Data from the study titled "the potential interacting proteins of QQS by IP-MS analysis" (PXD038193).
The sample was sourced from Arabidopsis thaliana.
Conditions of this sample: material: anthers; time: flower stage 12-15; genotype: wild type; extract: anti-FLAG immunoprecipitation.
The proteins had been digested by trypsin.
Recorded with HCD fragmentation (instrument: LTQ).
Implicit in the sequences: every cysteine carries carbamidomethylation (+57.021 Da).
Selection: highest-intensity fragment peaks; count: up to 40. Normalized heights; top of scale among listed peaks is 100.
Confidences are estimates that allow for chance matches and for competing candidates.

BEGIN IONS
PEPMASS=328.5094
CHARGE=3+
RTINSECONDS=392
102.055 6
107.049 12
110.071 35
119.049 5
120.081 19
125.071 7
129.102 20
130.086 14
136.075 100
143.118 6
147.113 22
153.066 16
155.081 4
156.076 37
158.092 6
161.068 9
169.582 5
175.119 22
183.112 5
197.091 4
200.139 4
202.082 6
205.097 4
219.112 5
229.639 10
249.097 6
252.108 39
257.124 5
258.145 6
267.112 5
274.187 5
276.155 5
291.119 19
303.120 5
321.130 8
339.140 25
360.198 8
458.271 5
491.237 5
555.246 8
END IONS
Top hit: VEHVVESGK
ID confidence: toss-up, 60%
Precursor neutral mass: 982.506 Da
Peaks accounted for: immonium E = 102.055; immonium H = 110.071; y1-H2O = 129.102; y1-NH3 = 130.086; y1 = 147.113